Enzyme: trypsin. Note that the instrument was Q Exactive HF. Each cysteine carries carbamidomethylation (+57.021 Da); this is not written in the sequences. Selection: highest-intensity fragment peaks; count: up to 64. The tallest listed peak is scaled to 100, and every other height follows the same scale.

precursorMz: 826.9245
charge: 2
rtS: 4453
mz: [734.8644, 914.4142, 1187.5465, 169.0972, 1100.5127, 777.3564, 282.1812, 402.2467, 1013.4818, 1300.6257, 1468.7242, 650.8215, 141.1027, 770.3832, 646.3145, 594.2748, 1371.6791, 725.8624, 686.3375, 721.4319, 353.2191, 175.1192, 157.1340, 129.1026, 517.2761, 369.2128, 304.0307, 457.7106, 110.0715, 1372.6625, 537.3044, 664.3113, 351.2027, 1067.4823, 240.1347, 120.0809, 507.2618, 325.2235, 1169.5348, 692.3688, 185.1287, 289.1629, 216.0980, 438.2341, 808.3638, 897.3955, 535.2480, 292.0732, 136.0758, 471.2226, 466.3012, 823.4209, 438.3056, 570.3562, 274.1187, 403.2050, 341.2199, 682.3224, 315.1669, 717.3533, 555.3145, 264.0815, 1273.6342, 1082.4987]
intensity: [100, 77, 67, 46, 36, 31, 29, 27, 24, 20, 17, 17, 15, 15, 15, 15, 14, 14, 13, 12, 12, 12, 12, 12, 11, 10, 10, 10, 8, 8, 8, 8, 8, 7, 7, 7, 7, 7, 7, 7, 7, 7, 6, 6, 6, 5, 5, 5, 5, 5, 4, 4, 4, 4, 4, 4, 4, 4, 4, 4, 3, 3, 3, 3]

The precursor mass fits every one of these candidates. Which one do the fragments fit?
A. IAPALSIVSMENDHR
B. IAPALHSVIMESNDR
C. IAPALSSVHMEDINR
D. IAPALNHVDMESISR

Choice C (IAPALSSVHMEDINR). b and y ion matches: 15 for A, 14 for B, 23 for C and 14 for D.

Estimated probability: 99%
Peaks accounted for:
* 734.8644 = y_13++
* 914.4142 = y_7
* 1187.5465 = y_10
* 169.0972 = internal-AP
* 1100.5127 = y_9
* 777.3564 = y_6
* 282.1812 = b_3
* 402.2467 = y_3
* 1013.4818 = y_8
* 1300.6257 = y_11
* 1468.7242 = y_13
* 650.8215 = y_11++
* 141.1027 = internal-AP-CO
* 770.3832 = y_14++
* 646.3145 = y_5
* 594.2748 = y_10++
* 1371.6791 = y_12
* 725.8624 = y_13-H2O++
* 686.3375 = y_12++
* 721.4319 = b_8-H2O
* 353.2191 = b_4
* 175.1192 = y_1
* 157.1340 = a_2
* 517.2761 = y_4
* 369.2128 = internal-PALS
* 457.7106 = y_7++
* 110.0715 = imm H
* 240.1347 = internal-APA
* 325.2235 = a_4
* 1169.5348 = y_10-H2O
* 185.1287 = b_2
* 289.1629 = y_2
* 897.3955 = y_7-NH3
* 466.3012 = b_5
* 438.3056 = a_5
* 555.3145 = internal-PALSSV
* 1082.4987 = y_9-H2O